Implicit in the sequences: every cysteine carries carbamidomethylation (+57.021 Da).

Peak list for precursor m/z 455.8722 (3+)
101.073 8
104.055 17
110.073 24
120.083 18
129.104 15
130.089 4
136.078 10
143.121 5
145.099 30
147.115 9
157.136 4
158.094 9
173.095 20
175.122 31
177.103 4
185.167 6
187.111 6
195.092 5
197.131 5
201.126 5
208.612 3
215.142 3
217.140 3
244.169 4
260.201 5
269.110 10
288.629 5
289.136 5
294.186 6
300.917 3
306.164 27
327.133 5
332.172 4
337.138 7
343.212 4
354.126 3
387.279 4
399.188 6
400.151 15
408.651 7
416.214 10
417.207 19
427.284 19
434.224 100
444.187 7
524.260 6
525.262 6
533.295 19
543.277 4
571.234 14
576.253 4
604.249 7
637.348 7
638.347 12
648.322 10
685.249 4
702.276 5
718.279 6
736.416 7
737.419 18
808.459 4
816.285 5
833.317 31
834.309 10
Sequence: MMHGFNDVQMR [99%]
PTMs: none | Molecular formula: C56H88N18O16S3 | Calculated monoisotopic mass: 1364.5788 Da | Precursor error: +11.7 ppm | Intensity explained: 52% | Backbone bonds with an ion: 7 of 10 | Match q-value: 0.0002 | Protein's organism: Brochothrix thermosphacta | Precursor neutral mass: 1364.595 Da | Order not shown by the fragments: M1-H3, G4-F5
Fragment ions:
101.073 8 imm. Q
104.055 17 imm. M
110.073 24 imm. H
120.083 18 imm. F
129.104 15 ?
130.089 4 ?
136.078 10 ?
143.121 5 ?
145.099 30 ?
147.115 9 ?
157.136 4 ?
158.094 9 y1-NH3
173.095 20 ?
175.122 31 y1
177.103 4 ?
185.167 6 ?
187.111 6 ?
195.092 5 internal HG
197.131 5 ?
201.126 5 ?
208.612 3 ?
215.142 3 ?
217.140 3 ?
244.169 4 ?
260.201 5 ?
269.110 10 internal MH
288.629 5 ?
289.136 5 y2-NH3
294.186 6 ?
300.917 3 ?
306.164 27 y2
327.133 5 ?
332.172 4 ?
337.138 7 ?
343.212 4 ?
354.126 3 ?
387.279 4 ?
399.188 6 ?
400.151 15 b3
408.651 7 b7-NH3^2
416.214 10 y3-H2O
417.207 19 ?
427.284 19 ?
434.224 100 y3
444.187 7 ?
524.260 6 ?
525.262 6 ?
533.295 19 y4
543.277 4 ?
571.234 14 ?
576.253 4 a5
604.249 7 b5
637.348 7 ?
638.347 12 ?
648.322 10 y5
685.249 4 ?
702.276 5 ?
718.279 6 ?
736.416 7 ?
737.419 18 ?
808.459 4 ?
816.285 5 b7-NH3
833.317 31 b7
834.309 10 ?

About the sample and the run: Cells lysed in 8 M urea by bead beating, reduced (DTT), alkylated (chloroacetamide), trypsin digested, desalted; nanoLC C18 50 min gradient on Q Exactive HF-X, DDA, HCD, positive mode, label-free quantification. Sample conditions: material: bacterial cells; medium: meat simulation medium; time: exponential growth phase. For digestion, trypsin was used. The measurements used Q Exactive HF-X as the mass spectrometer and HCD for fragmentation.